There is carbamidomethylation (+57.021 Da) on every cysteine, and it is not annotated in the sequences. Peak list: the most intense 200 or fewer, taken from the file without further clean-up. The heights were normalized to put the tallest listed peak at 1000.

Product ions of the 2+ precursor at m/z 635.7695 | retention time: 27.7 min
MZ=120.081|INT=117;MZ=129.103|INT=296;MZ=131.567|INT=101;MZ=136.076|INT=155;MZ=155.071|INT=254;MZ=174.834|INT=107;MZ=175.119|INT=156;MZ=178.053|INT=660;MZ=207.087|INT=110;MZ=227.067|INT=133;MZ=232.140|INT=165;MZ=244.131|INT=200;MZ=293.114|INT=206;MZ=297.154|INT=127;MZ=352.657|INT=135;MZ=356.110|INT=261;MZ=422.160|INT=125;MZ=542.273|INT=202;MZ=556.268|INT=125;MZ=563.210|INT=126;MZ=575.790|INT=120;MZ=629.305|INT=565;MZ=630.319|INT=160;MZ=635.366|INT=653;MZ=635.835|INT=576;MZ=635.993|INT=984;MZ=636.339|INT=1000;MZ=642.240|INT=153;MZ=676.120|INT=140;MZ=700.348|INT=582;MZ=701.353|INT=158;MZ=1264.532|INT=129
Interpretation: (pyro)-QDESQASYFGR
Probability: 99%
Mods: cyclisation to pyroglutamate on the N-terminus | Theoretical neutral mass: 1269.5262 Da | Precursor error: -1.4 ppm | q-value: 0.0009 | Order not fixed by the main ion series: Q1-D2, S4-Q5, Y8-F9
Fragment assignments:
ion	m/z
y1	175.12
y2	232.14
y4	542.27
y5	629.31
y6	700.35
b2	227.07
b3	356.11
b6	642.24
imm. F	120.08
imm. Y	136.08
y6 M+1	701.35

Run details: The digesting enzyme was trypsin. Instrument and fragmentation method: LTQ Orbitrap Elite, HCD.